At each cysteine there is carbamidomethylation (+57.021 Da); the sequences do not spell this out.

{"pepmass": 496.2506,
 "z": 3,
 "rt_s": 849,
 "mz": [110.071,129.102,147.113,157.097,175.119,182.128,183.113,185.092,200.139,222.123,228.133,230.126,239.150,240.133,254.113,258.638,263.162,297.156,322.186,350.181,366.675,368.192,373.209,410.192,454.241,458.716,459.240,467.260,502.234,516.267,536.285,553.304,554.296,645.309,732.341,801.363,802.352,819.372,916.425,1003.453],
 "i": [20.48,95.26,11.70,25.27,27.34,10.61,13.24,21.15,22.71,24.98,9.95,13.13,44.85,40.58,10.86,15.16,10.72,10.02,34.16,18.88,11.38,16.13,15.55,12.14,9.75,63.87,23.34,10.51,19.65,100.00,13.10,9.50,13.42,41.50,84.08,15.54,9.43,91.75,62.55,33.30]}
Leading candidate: QKQVSPSSEGHFR
P(correct): 0.99
Modified residues: none; Chemical formula: C63H99N21O21; Monoisotopic mass: 1485.7324 Da; Precursor mass error: -1.7 ppm; Bond coverage: 9 of 12; Observed mass: 1485.730 Da
Assigned peaks: 110.071 is immonium H, 157.097 is int. SP-CO, 175.119 is y1+, 185.092 is int. SP, 200.139 is int. QV-CO, 228.133 is int. QV, 230.126 is y3++, 239.150 is b2-H2O+, 240.133 is b2-NH3+, 258.638 is y4++, 322.186 is y2+, 366.675 is y6++, 368.192 is b3-NH3+, 410.192 is y7++, 458.716 is y8++, 467.260 is b4-NH3+, 502.234 is y9++, 516.267 is y4+, 553.304 is b5-H2O+, 554.296 is b5-NH3+, 645.309 is y5+, 732.341 is y6+, 801.363 is y7-H2O+, 802.352 is y7-NH3+, 819.372 is y7+, 916.425 is y8+, 1003.453 is y9+

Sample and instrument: Sample conditions: run type: standard. Fragmentation by HCD. Sample: chemically synthesised peptides.